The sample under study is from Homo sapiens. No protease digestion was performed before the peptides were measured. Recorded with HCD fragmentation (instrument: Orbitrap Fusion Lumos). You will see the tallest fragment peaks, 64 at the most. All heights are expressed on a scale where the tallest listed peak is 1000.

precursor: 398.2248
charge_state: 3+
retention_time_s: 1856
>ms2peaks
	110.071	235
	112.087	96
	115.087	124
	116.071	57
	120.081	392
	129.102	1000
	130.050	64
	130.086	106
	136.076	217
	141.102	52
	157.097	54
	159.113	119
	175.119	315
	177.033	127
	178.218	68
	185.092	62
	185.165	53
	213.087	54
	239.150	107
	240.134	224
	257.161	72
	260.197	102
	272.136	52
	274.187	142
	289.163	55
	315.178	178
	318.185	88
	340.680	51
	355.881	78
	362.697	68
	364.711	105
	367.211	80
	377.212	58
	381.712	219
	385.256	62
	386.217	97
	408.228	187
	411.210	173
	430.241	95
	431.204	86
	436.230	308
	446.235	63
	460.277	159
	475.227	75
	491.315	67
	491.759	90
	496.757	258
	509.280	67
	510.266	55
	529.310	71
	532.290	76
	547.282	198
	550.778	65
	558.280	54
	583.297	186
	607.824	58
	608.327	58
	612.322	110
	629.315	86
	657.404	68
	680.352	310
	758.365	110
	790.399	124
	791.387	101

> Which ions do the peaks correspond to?
175.12 is y_1 +R; 289.16 is y_2 +N; 436.23 is y_3 +F; 583.30 is y_4 +F; 680.35 is y_5 +P; 340.68 is y_5(2+); 257.16 is b_2 +KQ; 385.26 is b_3 +K; 272.14 is y_2-NH3; 791.39 is y_6-NH3; 239.15 is b_2-H2O; 240.13 is b_2-NH3; 120.08 is b_2-H2O(2+); 112.09 is immonium R-NH3

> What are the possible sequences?
KQKQPFFNR (confident, 99%)

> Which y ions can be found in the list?
y1, y2, y3, y4 and y5.

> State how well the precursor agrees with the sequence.
Computed m/z 398.2244, giving +1.1 ppm error.

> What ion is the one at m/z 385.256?
The identity of the m/z 385.256 peak is b_3: the first 3 residues (KQK), charge 1+.

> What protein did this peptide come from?
CDKN2A-interacting protein (CDKN2AIP, Q9NXV6), residues 434 to 442.